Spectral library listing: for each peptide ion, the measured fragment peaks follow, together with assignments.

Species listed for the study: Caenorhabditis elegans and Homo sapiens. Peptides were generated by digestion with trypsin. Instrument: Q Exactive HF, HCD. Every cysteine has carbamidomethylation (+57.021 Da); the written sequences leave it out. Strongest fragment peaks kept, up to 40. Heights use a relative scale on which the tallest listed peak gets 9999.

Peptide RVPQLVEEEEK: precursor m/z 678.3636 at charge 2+
102.055; I=4888 immonium E
110.072; I=1815
112.051; I=1706
120.081; I=1823
129.103; I=7224 y1-H2O
130.086; I=5998 y1-NH3
136.062; I=1947
136.076; I=2904
147.113; I=9999 y1
152.057; I=1427
175.120; I=1797
207.113; I=1199
210.051; I=1281
213.033; I=2313
240.135; I=2079
241.082; I=1317 int EE-H2O
256.178; I=2467 b2
258.145; I=6415 y2-H2O
259.094; I=1794 int EE
276.155; I=4995 y2
347.226; I=1235 b6++
387.187; I=2640 y3-H2O
405.197; I=1266 y3
481.292; I=1540 b4
534.248; I=1646 y4
571.835; I=1810
594.371; I=2827 b5
645.833; I=2640
660.338; I=1279
663.285; I=1448 y5
669.361; I=1667 prec-H2O++
669.854; I=1553 prec-NH3++
693.442; I=3664 b6
822.492; I=2926 b7
923.539; I=1278 a8
951.534; I=3698 b8
1052.568; I=3704
1080.571; I=6196 b9
1181.621; I=2242 y10-H2O
1209.613; I=3982 b10
Confidence in the match: 0.99

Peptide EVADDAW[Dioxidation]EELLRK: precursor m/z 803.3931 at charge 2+
117.103; I=629
120.081; I=4328
129.103; I=1559 y1-H2O
130.087; I=959 y1-NH3
136.076; I=1678
143.118; I=608 int VA-CO
147.113; I=1709 y1
171.113; I=771 int VA
175.119; I=1794
183.113; I=3117
187.072; I=1534 int AD
187.144; I=966
201.124; I=9999 a2
211.108; I=1911 b2-H2O
215.139; I=1017
228.135; I=1160
229.118; I=3711 b2
235.107; I=577
242.150; I=572
272.172; I=1241
282.146; I=1116 b3-H2O
284.088; I=575
302.098; I=2895 int ADD
303.214; I=1341 y2
373.132; I=668
397.168; I=629 b4-H2O
416.299; I=799 y3
512.197; I=837 b5-H2O
529.381; I=1086 y4
559.284; I=831
658.427; I=1478 y5
689.337; I=1113 y11++
787.470; I=2319 y6
794.392; I=711 prec-H2O++
987.517; I=635 y7-H2O
1005.536; I=1376 y7
1076.577; I=1243 y8
1191.602; I=1037 y9
1306.633; I=1182 y10
1377.667; I=2169 y11
Confidence in the match: 0.90

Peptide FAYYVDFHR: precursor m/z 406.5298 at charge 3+
86.097; I=4167
110.072; I=374 immonium H
120.081; I=9999 immonium F
129.102; I=612
130.087; I=294
136.076; I=6913 immonium Y
147.113; I=904
156.593; I=161 y2++
159.077; I=241
175.119; I=1040 y1
185.165; I=4941
191.118; I=1389 a2
207.113; I=1069 int AY-CO
213.159; I=780
215.139; I=229
219.113; I=586 b2
230.127; I=253 y3++
235.108; I=378 int AY
235.144; I=585
240.134; I=175
258.145; I=226
261.123; I=331
267.148; I=272
276.170; I=213
288.137; I=159
294.181; I=1832
295.148; I=323 y2-NH3
299.139; I=1512 int YY-CO
306.145; I=1456
312.177; I=498 y2
327.133; I=315 int YY
425.220; I=164
441.250; I=809
459.247; I=1401 y3
512.285; I=374
574.274; I=1333 y4
599.319; I=2654
673.343; I=1307 y5
698.386; I=648
836.404; I=856 y6
Confidence in the match: 0.99

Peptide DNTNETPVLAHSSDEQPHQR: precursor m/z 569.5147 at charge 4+
169.134; I=3017 int PV-CO
175.119; I=1533 y1
185.056; I=2988
195.040; I=1133
197.129; I=2842 int PV
202.082; I=1149 a2
209.104; I=1374 int AH
212.067; I=1131 b2-H2O
213.051; I=1512 b2-NH3
216.099; I=2168 int NT
225.098; I=981 int HS
230.078; I=4113 b2
244.094; I=1670 int NE
269.149; I=2746 y4++
303.177; I=1637 y2
310.212; I=1654 int PVL
327.133; I=884 int TNE-H2O
345.140; I=996 int TNE
381.254; I=865
407.517; I=1301 y10+++
427.157; I=829 b4-H2O
440.238; I=1817 y3
518.307; I=788 int PVLAH
534.266; I=2964 y14+++
537.290; I=9999 y4
542.243; I=1116 y9++
601.769; I=1304 y10-H2O++
610.774; I=4184 y10++
646.293; I=2473 y11++
665.348; I=1221 y5
702.837; I=2680 y12++
752.371; I=1290 y13++
794.392; I=1417 y6
800.895; I=4726 y14++
851.423; I=868 y15++
909.421; I=899 y7
996.449; I=1816 y8
1083.483; I=4050 y9
1220.542; I=1604 y10
1291.573; I=1231 y11
Confidence in the match: 0.99